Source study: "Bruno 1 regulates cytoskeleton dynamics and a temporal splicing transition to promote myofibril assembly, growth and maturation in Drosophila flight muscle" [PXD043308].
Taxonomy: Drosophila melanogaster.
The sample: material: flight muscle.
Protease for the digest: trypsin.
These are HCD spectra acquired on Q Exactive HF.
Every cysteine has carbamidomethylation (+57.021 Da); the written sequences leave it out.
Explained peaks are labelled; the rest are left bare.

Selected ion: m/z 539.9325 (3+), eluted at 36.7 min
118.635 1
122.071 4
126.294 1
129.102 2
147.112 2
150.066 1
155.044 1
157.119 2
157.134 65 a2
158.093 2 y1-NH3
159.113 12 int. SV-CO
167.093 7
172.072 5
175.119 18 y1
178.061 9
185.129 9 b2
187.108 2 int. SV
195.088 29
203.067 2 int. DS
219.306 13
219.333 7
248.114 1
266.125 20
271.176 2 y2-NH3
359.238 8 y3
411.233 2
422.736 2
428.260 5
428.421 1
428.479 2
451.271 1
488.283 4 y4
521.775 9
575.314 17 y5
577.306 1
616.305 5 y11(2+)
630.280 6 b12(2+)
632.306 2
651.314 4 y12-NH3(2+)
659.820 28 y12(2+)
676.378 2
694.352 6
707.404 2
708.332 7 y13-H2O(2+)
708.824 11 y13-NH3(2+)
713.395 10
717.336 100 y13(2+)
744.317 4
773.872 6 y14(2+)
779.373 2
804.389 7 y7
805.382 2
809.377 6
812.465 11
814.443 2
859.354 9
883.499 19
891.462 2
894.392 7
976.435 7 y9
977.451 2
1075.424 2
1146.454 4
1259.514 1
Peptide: AIDSVRGDNDSEALR
Confidence: confident, 99%
PTMs: none; Theoretical neutral mass: 1616.7754 Da; Bonds covered: 10 of 14; From protein: MICOS complex subunit Mic60 (Mitofilin, P91928); Position in protein: 420-434; Taxon: Drosophila melanogaster; Measured neutral mass: 1616.776 Da